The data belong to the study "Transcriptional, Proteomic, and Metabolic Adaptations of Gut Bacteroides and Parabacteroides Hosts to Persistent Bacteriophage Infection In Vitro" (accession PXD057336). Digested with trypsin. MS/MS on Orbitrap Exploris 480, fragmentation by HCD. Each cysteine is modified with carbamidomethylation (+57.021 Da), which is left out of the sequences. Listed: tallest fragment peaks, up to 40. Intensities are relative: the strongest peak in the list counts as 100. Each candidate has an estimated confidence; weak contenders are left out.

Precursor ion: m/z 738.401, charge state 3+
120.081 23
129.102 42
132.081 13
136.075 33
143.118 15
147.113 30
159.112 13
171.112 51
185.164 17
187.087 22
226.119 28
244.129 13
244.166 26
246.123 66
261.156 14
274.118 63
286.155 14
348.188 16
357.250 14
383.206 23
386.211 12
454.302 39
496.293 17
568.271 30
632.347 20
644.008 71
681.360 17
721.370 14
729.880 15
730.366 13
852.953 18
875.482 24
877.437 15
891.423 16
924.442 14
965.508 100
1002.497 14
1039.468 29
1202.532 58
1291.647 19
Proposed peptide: VAIPQVNSIESTVSSSKEPLK (confidence 0.90)
Chemical formula: C96H165N25O34
Share of listed intensity explained: 35%
Precursor neutral mass: 2212.181 Da
Annotated peaks: 129.10 -> y1-H2O | 143.12 -> a2 | 147.11 -> y1 | 171.11 -> b2 | 357.25 -> y3 | 386.21 -> y7-NH3²⁺ | 644.01 -> y18³⁺ | 852.95 -> y16²⁺ | 875.48 -> y8 | 965.51 -> y18²⁺